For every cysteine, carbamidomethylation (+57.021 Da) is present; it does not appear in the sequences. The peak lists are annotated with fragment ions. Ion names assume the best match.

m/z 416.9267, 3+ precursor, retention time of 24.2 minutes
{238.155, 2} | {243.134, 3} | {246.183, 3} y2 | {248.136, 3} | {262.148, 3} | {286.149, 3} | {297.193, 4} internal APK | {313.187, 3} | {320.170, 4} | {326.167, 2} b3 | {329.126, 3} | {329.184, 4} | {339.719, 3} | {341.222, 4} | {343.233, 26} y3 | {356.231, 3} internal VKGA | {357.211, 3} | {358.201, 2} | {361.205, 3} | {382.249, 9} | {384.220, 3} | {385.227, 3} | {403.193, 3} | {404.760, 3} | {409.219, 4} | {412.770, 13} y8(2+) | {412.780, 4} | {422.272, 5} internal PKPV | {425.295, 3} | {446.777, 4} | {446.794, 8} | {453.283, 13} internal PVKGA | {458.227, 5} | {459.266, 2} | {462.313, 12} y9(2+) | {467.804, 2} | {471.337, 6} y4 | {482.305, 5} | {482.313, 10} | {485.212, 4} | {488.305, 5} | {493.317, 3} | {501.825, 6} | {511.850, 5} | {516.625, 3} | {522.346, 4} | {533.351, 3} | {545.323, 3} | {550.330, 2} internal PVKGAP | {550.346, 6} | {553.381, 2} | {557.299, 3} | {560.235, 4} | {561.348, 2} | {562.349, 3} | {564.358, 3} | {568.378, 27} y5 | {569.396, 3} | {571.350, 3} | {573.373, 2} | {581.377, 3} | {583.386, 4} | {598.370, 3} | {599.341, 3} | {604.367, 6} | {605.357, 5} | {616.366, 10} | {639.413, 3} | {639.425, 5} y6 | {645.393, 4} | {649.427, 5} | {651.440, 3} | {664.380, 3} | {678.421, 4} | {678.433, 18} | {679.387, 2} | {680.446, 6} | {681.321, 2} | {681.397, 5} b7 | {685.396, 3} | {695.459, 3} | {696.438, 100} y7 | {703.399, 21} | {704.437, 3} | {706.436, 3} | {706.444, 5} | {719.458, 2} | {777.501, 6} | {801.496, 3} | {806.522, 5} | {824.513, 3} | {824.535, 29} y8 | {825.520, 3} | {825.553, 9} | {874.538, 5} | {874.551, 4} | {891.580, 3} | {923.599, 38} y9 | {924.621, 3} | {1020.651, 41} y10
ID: DLPVKGAPKPVK (prob. 99%)
Modified residues: none
Theoretical neutral mass: 1247.7602 Da
Intensity explained: 49%
Bond coverage: 9 of 11
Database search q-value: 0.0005

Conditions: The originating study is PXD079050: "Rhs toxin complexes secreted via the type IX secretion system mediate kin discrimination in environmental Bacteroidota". Sample organism: Chryseobacterium nematophagum. The sample: material: culture supernatant (secreted proteins); time: overnight culture; extract: TCA precipitation. The proteins underwent trypsin digestion. Instrument for these spectra: timsTOF HT.